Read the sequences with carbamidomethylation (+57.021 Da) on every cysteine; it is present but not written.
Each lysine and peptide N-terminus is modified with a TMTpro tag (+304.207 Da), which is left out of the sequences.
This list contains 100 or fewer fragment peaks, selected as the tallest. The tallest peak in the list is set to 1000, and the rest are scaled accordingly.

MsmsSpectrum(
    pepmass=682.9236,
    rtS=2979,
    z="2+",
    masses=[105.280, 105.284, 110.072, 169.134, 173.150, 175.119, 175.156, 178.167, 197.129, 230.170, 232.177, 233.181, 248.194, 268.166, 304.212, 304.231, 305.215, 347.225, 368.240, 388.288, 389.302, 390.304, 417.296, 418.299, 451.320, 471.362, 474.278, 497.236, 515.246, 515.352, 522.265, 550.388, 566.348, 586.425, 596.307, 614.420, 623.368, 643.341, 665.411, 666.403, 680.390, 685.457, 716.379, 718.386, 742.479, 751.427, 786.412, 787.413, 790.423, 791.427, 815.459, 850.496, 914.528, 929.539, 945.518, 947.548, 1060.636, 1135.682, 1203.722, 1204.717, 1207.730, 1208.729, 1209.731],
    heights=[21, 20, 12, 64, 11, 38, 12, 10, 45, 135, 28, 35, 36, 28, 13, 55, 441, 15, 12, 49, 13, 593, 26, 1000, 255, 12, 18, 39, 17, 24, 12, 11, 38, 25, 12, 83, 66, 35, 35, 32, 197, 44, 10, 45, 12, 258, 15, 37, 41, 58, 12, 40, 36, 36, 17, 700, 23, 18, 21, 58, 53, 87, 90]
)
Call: IPVAGGDK (99%)
Modifications: only the fixed ones
Elemental formula: C49[13C]14H107N11[15N]4O17
Bonds covered: 7 of 7
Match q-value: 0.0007
Species: Homo sapiens
Observed mass: 1363.833 Da
What each peak is:
ion	m/z
y1	451.320
y2	566.348
y3	623.368
y4	680.390
y5	751.427
y6	850.496
y7	947.548
y7++	474.278
b1	418.299
b2	515.352
b3	614.420
b4	685.457
b5	742.479
b7	914.528
y7-H2O	929.539
a1	390.304
a3	586.425
int(PV-CO)	169.134
int(PV)	197.129
int(PVA)	268.166
int(PVAGGD)	497.236
whole tag	305.215

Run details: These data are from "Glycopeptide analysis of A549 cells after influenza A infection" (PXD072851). Experimental condition: organism: Homo sapiens; influenza A virus; strain: A549; material: cells; fraction: F14. The protease used was trypsin. Fragmentation: HCD.